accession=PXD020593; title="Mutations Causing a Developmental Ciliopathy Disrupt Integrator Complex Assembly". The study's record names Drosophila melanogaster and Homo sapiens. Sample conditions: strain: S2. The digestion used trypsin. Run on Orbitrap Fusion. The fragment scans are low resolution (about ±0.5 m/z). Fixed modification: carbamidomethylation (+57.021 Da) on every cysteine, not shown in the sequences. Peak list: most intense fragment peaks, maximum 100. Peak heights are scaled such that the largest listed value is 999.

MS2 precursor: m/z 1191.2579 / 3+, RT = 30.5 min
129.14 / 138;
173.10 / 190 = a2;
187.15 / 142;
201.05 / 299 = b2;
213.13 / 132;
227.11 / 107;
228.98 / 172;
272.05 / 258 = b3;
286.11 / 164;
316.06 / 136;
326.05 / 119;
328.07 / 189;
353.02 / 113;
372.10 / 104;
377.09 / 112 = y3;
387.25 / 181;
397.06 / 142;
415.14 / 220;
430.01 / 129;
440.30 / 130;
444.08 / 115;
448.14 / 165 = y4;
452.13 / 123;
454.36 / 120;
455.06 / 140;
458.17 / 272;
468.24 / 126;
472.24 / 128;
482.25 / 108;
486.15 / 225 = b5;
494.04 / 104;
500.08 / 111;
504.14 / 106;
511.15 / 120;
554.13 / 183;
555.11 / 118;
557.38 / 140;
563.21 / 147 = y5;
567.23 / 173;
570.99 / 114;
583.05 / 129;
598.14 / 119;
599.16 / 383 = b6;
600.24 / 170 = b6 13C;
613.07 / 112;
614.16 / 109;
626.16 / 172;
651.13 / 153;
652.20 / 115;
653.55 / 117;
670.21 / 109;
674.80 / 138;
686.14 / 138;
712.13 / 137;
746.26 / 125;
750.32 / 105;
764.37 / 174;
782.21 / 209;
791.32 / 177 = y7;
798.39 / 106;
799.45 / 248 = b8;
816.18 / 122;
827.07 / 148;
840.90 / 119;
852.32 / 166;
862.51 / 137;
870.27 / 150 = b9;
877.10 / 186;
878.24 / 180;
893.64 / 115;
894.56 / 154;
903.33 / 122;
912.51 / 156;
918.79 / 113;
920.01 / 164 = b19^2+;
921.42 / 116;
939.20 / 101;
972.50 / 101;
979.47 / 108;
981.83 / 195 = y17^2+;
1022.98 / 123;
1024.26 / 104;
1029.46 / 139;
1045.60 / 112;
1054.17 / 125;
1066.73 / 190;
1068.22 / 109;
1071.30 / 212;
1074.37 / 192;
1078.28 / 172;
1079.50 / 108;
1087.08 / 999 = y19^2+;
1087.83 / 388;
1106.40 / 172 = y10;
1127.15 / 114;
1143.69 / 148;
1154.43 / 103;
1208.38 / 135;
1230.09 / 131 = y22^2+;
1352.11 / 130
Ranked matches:
1) AEADVLLSAATAATIPNDNKEQEIN[Deamidated]LSVEDATEK [moderate, 70%]
2) AEADVLLSAATAATIPNDNKEQEINLSVEDATEK via the M+1 peak [very low, 10%]
3) AEADVLLSAATAATIPNDN[Deamidated]KEQEINLSVEDATEK [very low, 5%]
Taxon: Drosophila melanogaster
Precursor neutral mass: 3570.752 Da